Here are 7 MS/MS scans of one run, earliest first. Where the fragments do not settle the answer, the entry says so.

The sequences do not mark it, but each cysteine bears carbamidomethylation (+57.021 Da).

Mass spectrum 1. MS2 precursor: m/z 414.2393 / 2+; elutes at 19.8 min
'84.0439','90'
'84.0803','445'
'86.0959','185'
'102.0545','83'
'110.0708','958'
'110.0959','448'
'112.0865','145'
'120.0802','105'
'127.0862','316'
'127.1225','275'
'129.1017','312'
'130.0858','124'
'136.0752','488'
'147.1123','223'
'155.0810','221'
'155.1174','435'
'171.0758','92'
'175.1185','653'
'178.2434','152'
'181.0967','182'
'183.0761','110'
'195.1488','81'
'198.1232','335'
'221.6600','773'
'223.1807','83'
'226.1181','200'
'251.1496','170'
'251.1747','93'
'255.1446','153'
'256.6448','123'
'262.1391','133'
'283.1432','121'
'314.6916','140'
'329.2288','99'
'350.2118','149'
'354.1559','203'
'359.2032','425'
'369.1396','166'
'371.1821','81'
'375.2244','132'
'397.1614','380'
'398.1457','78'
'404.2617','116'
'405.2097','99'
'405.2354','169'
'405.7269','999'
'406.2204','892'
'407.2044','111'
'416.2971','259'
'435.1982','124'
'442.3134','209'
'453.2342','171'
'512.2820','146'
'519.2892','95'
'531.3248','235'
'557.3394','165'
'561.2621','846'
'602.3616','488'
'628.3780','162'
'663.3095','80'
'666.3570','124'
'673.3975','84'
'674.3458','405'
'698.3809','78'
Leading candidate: [Delta:H(2)C(2)]-QAADLKR
Est. probability: 85%
Also possible: none of these (15%)
Order not shown by the fragments: L5-K6
Fragment ions: 84.04 = imm(Q-NH3); 84.08 = imm(K-NH3); 86.10 = imm(L/I); 112.09 = imm(R-NH3); 127.09 = a1+; 155.08 = b1+; 175.12 = y1+; 198.12 = a2+; 226.12 = b2+; 405.24 = p-H2O++; 405.73 = p-NH3++; 416.30 = y3+; 531.32 = y4+; 602.36 = y5+; 673.40 = y6+

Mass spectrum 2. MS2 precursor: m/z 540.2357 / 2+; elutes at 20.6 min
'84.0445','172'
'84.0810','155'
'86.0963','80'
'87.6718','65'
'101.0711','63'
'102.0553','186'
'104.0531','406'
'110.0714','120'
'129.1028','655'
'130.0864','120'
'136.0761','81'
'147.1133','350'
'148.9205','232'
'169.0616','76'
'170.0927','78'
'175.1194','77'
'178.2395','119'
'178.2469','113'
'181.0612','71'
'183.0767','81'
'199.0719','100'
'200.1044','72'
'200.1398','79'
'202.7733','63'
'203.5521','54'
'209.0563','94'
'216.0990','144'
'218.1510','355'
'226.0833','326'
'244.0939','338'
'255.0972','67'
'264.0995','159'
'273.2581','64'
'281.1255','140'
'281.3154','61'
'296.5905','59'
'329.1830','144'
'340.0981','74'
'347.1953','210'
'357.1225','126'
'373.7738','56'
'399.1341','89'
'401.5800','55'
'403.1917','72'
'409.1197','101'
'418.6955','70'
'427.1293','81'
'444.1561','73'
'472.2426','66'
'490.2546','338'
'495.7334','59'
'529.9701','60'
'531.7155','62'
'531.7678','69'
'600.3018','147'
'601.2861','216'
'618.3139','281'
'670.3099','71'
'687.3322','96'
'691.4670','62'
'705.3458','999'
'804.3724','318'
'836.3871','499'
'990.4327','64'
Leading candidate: ENMSQE[Methyl]EAK
Est. probability: 90%
Elemental formula: C42H70N12O19S
Order not shown by the fragments: E1-N2
Fragment ions: 84.04 = imm(E-H2O); 84.08 = imm(K-NH3); 101.07 = imm(Q); 102.06 = a1+; 104.05 = imm(M); 129.10 = y1-H2O+; 130.09 = y1-NH3+; 147.11 = y1+; 200.14 = y2-H2O+; 216.10 = a2+; 218.15 = y2+; 226.08 = b2-H2O+; 244.09 = b2+; 329.18 = y3-H2O+; 347.20 = y3+; 357.12 = b3-H2O+; 418.70 = y7++; 444.16 = b4-H2O+; 472.24 = y4-H2O+; 490.25 = y4+; 600.30 = y5-H2O+; 601.29 = y5-NH3+; 618.31 = y5+; 687.33 = y6-H2O+; 705.35 = y6+; 836.39 = y7+

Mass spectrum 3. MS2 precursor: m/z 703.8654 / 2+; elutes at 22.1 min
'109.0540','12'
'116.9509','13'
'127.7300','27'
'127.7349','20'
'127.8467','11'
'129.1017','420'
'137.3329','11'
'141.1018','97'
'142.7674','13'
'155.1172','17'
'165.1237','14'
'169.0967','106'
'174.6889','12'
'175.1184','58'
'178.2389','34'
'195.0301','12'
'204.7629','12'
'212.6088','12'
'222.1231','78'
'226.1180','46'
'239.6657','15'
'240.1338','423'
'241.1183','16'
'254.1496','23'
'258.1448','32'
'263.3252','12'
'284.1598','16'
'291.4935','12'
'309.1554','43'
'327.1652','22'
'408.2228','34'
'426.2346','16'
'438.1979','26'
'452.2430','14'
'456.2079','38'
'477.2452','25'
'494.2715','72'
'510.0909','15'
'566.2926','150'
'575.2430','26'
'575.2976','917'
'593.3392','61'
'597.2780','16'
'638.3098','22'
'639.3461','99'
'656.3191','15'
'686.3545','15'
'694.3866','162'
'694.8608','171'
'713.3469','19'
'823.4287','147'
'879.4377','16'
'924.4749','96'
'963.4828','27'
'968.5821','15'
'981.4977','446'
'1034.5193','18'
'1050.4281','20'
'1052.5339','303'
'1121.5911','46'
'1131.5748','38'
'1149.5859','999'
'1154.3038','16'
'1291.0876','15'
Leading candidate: EKPAGTETVYK[Formyl]R
Est. probability: 90%
Elemental formula: C61H99N17O21
Order not shown by the fragments: Y10-K11
Fragment ions: 141.10 = int. PA-CO; 169.10 = int. PA; 175.12 = y1+; 226.12 = int. PAG; 240.13 = b2-H2O+; 241.12 = b2-NH3+; 258.14 = b2+; 327.17 = int. PAGT; 408.22 = b4-H2O+; 426.23 = b4+; 456.21 = int. PAGTE; 477.25 = y3-NH3+; 494.27 = y3+; 566.29 = b6-H2O+; 575.30 = y10++; 593.34 = y4+; 639.35 = y11++; 694.39 = y5+; 694.86 = p-H2O++; 713.35 = b7+; 823.43 = y6+; 924.47 = y7+; 963.48 = y8-H2O+; 981.50 = y8+; 1034.52 = y9-H2O+; 1052.53 = y9+; 1131.57 = y10-H2O+; 1149.59 = y10+

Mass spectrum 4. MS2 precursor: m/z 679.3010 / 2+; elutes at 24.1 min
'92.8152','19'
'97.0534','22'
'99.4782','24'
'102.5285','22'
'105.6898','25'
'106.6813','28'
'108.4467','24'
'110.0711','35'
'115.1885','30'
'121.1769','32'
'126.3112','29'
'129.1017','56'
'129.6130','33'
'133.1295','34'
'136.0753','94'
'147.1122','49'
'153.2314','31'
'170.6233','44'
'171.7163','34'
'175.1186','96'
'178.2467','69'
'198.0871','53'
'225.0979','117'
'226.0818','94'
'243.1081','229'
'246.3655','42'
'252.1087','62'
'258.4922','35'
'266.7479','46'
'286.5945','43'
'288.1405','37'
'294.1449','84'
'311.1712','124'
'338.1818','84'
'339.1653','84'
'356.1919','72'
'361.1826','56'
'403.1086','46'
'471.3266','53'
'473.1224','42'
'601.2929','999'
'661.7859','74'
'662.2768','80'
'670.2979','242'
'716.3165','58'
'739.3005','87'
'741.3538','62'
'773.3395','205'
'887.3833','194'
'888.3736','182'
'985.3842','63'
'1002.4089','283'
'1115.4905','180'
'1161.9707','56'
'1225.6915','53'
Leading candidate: QNIDNGDPE[Methyl]GER
Est. probability: 85%
Also possible: none of these (15%)
Elemental formula: C53H84N18O24
Order not shown by the fragments: Q1-N2, P8-E9, G10-E11
Fragment ions: 175.12 = y1+; 225.10 = b2-H2O+; 226.08 = b2-NH3+; 243.11 = b2+; 338.18 = b3-H2O+; 339.17 = b3-NH3+; 356.19 = b3+; 361.18 = y3+; 601.29 = y5+; 670.30 = p-H2O++; 716.32 = y6+; 739.30 = b7-H2O+; 773.34 = y7+; 887.38 = y8+; 985.38 = y9-NH3+; 1002.41 = y9+; 1115.49 = y10+

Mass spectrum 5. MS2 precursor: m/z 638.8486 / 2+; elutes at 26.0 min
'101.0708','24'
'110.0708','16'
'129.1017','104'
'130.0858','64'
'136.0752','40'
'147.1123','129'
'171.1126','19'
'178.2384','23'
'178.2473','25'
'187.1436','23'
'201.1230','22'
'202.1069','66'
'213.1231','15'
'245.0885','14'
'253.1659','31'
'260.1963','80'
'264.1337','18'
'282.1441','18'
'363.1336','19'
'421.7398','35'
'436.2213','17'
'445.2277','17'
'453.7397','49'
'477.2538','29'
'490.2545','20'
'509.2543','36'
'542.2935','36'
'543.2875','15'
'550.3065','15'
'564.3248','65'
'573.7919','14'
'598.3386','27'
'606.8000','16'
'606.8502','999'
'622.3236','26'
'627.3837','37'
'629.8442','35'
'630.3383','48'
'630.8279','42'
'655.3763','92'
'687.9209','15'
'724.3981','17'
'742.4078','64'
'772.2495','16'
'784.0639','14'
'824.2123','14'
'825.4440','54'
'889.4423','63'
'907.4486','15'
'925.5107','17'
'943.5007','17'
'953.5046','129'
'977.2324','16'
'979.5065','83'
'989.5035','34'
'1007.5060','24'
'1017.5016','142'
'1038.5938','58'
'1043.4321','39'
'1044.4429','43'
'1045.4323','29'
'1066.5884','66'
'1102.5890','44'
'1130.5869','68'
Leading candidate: LRE[Methyl]EISM[Oxidation]QIK
Est. probability: 45%
Also possible: LREE[Methyl]ISM[Oxidation]QIK (45%)
Same sequence; the site is what is uncertain.
Fragment ions (best match): 101.07 = imm(Q); 129.10 = y1-H2O+; 130.09 = y1-NH3+; 147.11 = y1+; 253.17 = b2-NH3+; 260.20 = y2+; 363.13 = int. SM[Oxidation]Q; 436.22 = b7-H2O++; 445.23 = b7++; 509.25 = b8++; 542.29 = b4+; 573.79 = y9-NH3++; 606.85 = p-CH4SO++; 622.32 = y5+; 627.38 = a5+; 629.84 = p-H2O++; 630.34 = p-NH3++; 655.38 = b5+; 724.40 = b6-H2O+; 742.41 = b6+; 825.44 = b7-CH4SO+; 889.44 = b7+; 953.50 = b8-CH4SO+; 989.50 = y8-H2O+; 1007.51 = y8+; 1017.50 = b8+; 1066.59 = b9-CH4SO+; 1102.59 = a9+; 1130.59 = b9+

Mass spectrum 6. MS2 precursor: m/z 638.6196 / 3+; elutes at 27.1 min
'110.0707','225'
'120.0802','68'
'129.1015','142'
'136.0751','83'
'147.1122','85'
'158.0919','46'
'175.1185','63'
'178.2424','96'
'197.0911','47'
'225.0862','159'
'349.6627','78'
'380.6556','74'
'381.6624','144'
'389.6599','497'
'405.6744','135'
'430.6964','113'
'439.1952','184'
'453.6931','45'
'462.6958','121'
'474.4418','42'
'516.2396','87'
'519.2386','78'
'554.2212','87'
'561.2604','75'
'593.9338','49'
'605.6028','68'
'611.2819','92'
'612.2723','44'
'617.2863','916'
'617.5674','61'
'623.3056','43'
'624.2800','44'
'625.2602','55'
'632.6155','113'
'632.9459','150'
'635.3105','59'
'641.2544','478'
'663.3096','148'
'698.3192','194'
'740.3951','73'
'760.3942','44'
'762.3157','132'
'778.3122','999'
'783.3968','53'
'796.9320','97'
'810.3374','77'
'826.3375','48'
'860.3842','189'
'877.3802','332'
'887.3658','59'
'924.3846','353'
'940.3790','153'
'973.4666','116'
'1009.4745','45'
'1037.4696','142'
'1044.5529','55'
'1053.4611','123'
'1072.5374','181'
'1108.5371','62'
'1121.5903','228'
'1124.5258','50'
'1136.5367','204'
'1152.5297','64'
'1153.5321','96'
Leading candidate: TREEFM[Oxidation]NLVHSDTM[Dioxidation]R
Est. probability: 85%
Also possible: none of these (15%)
Elemental formula: C77H124N24O29S2
Order not shown by the fragments: T1-E4, T13-M14
Fragment ions: 110.07 = imm(H); 120.08 = imm(F); 158.09 = y1-NH3+; 175.12 = y1+; 380.66 = y6-H2O++; 389.66 = y6++; 405.67 = b6++; 439.20 = y3+; 453.69 = b7-H2O++; 462.70 = b7++; 516.24 = b4+; 519.24 = b8++; 554.22 = y4+; 617.29 = p-CH4SO+++; 632.62 = p-H2O+++; 632.95 = p-NH3+++; 635.31 = a5+; 641.25 = y5+; 663.31 = b5+; 778.31 = y6+; 810.34 = b6+; 860.38 = b7-CH4SO+; 877.38 = y7+; 924.38 = b7+; 973.47 = b8-CH4SO+; 1009.47 = a8+; 1037.47 = b8+; 1072.54 = b9-CH4SO+; 1108.54 = a9+; 1136.54 = b9+

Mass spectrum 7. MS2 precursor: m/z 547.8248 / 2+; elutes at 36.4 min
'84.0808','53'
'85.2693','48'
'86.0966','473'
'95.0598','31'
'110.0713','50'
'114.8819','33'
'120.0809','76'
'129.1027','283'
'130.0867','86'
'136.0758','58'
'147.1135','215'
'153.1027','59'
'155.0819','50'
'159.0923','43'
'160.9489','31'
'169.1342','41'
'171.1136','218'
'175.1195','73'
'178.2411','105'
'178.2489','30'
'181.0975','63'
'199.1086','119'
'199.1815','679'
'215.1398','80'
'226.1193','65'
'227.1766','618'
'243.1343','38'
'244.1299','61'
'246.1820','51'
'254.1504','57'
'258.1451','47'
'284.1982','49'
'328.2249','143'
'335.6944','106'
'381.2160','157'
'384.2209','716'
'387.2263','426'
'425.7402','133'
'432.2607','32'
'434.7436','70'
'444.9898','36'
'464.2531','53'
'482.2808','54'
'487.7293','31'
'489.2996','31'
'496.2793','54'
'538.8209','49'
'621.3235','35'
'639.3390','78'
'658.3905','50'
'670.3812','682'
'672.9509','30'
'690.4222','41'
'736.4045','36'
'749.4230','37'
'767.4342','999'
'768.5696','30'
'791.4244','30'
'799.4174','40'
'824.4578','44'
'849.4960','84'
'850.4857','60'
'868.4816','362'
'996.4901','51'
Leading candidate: LLTPPSVPE[Methyl]K
Est. probability: 75%
Also possible: none of these (25%)
Fragment ions: 84.08 = imm(K-NH3); 86.10 = imm(L/I); 129.10 = y1-H2O+; 130.09 = y1-NH3+; 147.11 = y1+; 171.11 = int. TP-CO; 181.10 = int. TP-H2O; 199.11 = int. TP; 199.18 = a2+; 215.14 = int. LT; 227.18 = b2+; 328.22 = b3+; 335.69 = y6++; 381.22 = int. PPSV; 384.22 = y7++; 387.23 = y3+; 425.74 = y8-H2O++; 434.74 = y8++; 482.28 = y9-H2O++; 538.82 = p-H2O++; 621.32 = int. PPSVPE[Methyl]; 670.38 = y6+; 690.42 = b7-H2O+; 749.42 = y7-H2O+; 767.43 = y7+; 868.48 = y8+

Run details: Species sampled: Prevotella intermedia ATCC 25611 = DSM 20706. Anaerobic culture 24 h; membrane, vesicle and culture fluid fractions; partial TFMS deglycosylation; SDS-PAGE into 12 gel segments, in-gel trypsin digestion; nanoLC-MS/MS on Orbitrap Fusion Lumos with FAIMS (-25/-45 V), HCD and targeted CID. Recorded for this sample: strain: ATCC 25611; medium: brain-heart infusion and tryptic soy broth with hemin, vitamin K and cysteine; time: 24 h growth. Digestion was done with trypsin. MS instrument: Orbitrap Fusion Lumos | fragmentation: HCD.